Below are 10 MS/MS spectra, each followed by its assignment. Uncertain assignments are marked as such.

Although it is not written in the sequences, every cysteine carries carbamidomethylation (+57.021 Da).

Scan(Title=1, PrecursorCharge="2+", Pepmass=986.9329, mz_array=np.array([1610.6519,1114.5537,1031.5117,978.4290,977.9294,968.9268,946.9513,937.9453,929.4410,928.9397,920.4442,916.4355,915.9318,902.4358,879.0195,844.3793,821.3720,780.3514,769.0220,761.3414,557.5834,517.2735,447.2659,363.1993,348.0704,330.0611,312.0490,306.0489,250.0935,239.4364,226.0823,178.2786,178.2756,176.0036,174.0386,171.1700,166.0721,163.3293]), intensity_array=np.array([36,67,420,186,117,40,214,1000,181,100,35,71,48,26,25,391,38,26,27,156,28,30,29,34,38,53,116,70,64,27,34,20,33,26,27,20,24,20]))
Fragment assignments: -
Sequence: none found

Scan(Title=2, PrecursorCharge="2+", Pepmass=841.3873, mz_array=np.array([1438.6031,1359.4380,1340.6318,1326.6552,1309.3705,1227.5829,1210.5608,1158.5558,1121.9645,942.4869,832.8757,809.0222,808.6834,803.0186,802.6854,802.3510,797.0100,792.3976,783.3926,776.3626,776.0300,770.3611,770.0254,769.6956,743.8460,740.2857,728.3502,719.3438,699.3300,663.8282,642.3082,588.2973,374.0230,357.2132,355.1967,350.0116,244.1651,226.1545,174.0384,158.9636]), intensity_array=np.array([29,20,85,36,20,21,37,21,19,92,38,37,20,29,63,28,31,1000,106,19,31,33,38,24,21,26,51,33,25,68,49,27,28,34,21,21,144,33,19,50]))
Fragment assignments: y2 = 244.1651, y5 = 588.2973, y8 = 942.4869, y10 = 1158.5558, b3 = 357.2132, b6 = 740.2857, b12 = 1438.6031, y2-H2O = 226.1545, y3-H2O = 355.1967, y6-H2O = 699.3300, y11-H3PO4 = 1227.5829, y12-H3PO4 = 1326.6552, y12-H3PO4++ = 663.8282, y13-H3PO4++ = 728.3502, b6-H3PO4 = 642.3082, b12-H3PO4 = 1340.6318, b13-H3PO4++ = 719.3438, precursor-H3PO4++ = 792.3976, precursor-NH3++ = 832.8757
Sequence: KEVS[+79.9663]SEPKETNEPK
Confidence in the match: 0.95
Molecular formula: C67H113N18O30P | Bonds covered: 5 of 13

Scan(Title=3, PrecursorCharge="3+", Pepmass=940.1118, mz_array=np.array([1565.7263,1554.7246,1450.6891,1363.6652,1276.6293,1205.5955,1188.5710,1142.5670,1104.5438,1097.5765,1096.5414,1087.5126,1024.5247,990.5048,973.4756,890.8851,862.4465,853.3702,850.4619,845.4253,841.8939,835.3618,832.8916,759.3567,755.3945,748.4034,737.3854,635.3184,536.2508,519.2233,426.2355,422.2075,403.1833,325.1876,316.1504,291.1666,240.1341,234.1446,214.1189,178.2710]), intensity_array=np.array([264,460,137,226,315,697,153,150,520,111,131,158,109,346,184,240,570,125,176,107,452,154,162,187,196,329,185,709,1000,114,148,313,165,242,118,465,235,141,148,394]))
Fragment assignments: y2 = 234.1446, y3 = 291.1666, y4 = 422.2075, y5 = 536.2508, y6 = 635.3184, y7 = 748.4034, y8 = 862.4465, y9 = 990.5048, y10 = 1104.5438, y11 = 1205.5955, y12 = 1276.6293, y13 = 1363.6652, y14 = 1450.6891, y15 = 1565.7263, b7 = 853.3702, y5-NH3 = 519.2233, y8-NH3 = 845.4253, y9-NH3 = 973.4756, y10-NH3 = 1087.5126, y11-NH3 = 1188.5710, b2-H2O = 240.1341, b4-H3PO4 = 426.2355, b7-H3PO4 = 755.3945, b7-H2O = 835.3618, internal VN = 214.1189, internal SID = 316.1504, internal SSID = 403.1833
Sequence: EKS[+79.9663]VSLELSSIDSSATNQNLVNMGSK
Confidence in the match: 0.60
Close rivals: EKSVS[+79.9663]LELSSIDSSATNQNLVNMGSK [0.40]
Positional isomers that this scan does not fully resolve.

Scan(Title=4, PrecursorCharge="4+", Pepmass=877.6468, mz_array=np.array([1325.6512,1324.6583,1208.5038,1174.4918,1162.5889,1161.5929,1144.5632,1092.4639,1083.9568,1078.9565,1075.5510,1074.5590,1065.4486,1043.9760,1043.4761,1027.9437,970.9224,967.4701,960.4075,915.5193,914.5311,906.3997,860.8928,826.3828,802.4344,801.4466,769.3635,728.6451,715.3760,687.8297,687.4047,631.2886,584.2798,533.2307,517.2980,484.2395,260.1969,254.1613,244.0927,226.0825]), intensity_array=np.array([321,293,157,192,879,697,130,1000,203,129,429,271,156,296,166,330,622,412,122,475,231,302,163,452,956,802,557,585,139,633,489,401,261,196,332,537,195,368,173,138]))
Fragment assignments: y2 = 260.1969, y4 = 517.2980, y6 = 687.4047, y7 = 801.4466, y8 = 914.5311, y9 = 1074.5590, y10 = 1161.5929, y11 = 1324.6583, b2 = 254.1613, b5 = 584.2798, b9 = 1065.4486, b9++ = 533.2307, b11++ = 631.2886, b12++ = 687.8297, b13++ = 769.3635, b14++ = 826.3828, b15++ = 906.3997, b16++ = 970.9224, b17++ = 1027.9437, b18++ = 1092.4639, b18+++ = 728.6451, y10-NH3 = 1144.5632, b9-H3PO4 = 967.4701, b9-H3PO4++ = 484.2395, b18-H3PO4++ = 1043.4761, b18-NH3++ = 1083.9568, b20-H2O++ = 1208.5038, internal QD = 244.0927, b18-H3PO4++ 13C = 1043.9760, y10 13C = 1162.5889, y11 13C = 1325.6512
Sequence: RPSQDGRST[+79.9663]PVLYNCENEYSCINGIQELK
Confidence in the match: 0.40
Close rivals: RPSQDGRS[+79.9663]TPVLYNCENEYSCINGIQELK [0.40]; RPS[+79.9663]QDGRSTPVLYNCENEYSCINGIQELK [0.20]
Positional isomers that this scan does not fully resolve.

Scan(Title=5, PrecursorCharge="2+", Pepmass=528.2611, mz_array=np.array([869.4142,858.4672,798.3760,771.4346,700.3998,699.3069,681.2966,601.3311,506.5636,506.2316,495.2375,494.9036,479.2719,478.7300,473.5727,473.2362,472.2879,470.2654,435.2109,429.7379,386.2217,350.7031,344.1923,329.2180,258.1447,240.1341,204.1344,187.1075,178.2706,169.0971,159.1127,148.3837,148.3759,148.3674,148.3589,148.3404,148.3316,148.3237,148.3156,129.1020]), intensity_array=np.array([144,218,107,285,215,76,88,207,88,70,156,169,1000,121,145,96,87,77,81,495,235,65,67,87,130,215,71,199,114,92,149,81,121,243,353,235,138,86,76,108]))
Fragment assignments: -
Sequence: no peptide assigned

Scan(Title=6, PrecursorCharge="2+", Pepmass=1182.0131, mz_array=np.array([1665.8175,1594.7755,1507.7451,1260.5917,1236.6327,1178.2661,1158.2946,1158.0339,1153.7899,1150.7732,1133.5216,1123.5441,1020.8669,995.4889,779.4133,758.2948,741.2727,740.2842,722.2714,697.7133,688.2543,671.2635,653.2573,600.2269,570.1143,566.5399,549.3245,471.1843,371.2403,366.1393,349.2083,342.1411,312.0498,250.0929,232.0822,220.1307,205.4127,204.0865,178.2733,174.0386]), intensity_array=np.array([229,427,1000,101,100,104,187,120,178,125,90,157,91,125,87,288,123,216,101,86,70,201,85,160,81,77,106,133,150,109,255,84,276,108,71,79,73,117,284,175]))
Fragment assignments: y3 = 349.2083, y5 = 549.3245, y7 = 779.4133, y9 = 995.4889, y10 = 1123.5441, y11 = 1236.6327, y14 = 1507.7451, y15 = 1594.7755, y16 = 1665.8175, b4-H3PO4 = 342.1411, b5-H3PO4 = 471.1843, b6-H3PO4 = 600.2269, b7-H3PO4 = 671.2635, b8-H3PO4 = 758.2948
Sequence: S[+79.9663]GSQEEASPSSIQSETETVTTK
Confidence in the match: 0.60
Close rivals: SGS[+79.9663]QEEASPSSIQSETETVTTK [0.40]
Positional isomers that this scan does not fully resolve.

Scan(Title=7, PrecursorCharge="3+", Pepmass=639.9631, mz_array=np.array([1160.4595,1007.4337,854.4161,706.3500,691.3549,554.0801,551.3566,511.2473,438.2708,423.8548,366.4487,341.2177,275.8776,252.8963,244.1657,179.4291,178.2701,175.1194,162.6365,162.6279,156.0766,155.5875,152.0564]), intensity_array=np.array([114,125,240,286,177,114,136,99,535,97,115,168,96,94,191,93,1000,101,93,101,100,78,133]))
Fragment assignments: -
Sequence: unknown

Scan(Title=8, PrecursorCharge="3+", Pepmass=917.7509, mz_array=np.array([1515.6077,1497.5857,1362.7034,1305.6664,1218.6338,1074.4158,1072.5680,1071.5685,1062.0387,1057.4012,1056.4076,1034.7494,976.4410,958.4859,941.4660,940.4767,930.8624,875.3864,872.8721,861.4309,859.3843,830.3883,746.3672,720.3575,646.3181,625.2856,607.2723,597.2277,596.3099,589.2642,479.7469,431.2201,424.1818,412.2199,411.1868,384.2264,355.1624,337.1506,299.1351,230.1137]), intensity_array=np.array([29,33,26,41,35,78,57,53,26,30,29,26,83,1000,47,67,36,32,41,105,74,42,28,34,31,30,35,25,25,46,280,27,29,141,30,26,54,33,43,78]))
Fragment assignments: y8 = 861.4309, y8++ = 431.2201, y9 = 958.4859, y9++ = 479.7469, y10 = 1071.5685, y11 = 1218.6338, y12 = 1305.6664, b2 = 230.1137, b5 = 597.2277, b9 = 1074.4158, y7-H2O = 746.3672, y9-H2O = 940.4767, y9-NH3 = 941.4660, b3-H3PO4 = 299.1351, b4-H3PO4 = 412.2199, b6-H3PO4 = 646.3181, b8-H3PO4 = 875.3864, b9-H3PO4 = 976.4410, b9-H2O = 1056.4076, b14-H2O = 1515.6077, internal PPTNSV = 596.3099, internal PSSTSF = 607.2723, b9-H2O 13C = 1057.4012, y10 13C = 1072.5680
Sequence: TQS[+79.9663]ISFDNTPSSTSFIPPTNSVSEK
Confidence in the match: 0.80
Close rivals: TQSIS[+79.9663]FDNTPSSTSFIPPTNSVSEK [0.10]
Positional isomers that this scan does not fully resolve.

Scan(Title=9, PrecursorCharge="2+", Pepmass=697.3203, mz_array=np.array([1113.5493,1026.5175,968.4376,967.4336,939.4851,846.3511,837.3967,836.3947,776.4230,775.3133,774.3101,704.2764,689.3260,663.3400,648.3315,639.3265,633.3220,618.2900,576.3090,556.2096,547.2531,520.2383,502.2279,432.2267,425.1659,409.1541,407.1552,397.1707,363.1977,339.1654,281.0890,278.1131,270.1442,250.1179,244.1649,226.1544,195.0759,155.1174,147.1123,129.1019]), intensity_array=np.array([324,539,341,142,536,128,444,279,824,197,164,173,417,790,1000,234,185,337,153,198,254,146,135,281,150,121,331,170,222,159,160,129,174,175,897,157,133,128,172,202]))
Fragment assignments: y3 = 363.1977, y5 = 576.3090, y6 = 663.3400, y7 = 776.4230, y8 = 939.4851, y9 = 1026.5175, y10 = 1113.5493, b2 = 281.0890, b3-H3PO4 = 270.1442, b5-H3PO4 = 520.2383, b6-H3PO4 = 633.3220, precursor-H3PO4++ = 648.3315
Sequence: S[+79.9663]LSSYLSNVSTR
Confidence in the match: 0.99
Molecular formula: C55H93N16O24P | Bonds covered: 7 of 11

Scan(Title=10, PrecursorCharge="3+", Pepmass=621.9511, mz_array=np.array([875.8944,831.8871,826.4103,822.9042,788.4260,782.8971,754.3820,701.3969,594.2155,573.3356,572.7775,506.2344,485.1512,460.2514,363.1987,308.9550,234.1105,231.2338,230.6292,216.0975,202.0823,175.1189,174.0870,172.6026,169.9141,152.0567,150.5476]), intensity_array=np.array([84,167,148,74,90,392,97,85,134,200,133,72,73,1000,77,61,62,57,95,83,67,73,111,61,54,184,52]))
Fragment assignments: y1 = 175.1189, y3 = 363.1987, y4 = 460.2514, y4++ = 230.6292, y5 = 573.3356, y6 = 701.3969, y7 = 788.4260, y14++ = 831.8871, b2 = 202.0823, y13-H3PO4++ = 754.3820, y14-H3PO4++ = 782.8971, y15-H3PO4++ = 826.4103, a2 = 174.0870, internal SQ = 216.0975
Sequence: NSGFRPS[+79.9663]YSSQIPSTR
Confidence in the match: 0.45
Close rivals: NSGFRPSYS[+79.9663]SQIPSTR [0.45]; NSGFRPSYSS[+79.9663]QIPSTR [0.05]
Positional isomers that this scan does not fully resolve.

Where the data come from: The study covers Saccharomyces cerevisiae and Homo sapiens. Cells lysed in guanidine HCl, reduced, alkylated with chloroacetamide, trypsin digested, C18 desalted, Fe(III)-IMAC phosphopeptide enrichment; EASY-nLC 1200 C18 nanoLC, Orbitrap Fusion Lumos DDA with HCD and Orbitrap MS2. Instrument of acquisition: Orbitrap Fusion Lumos.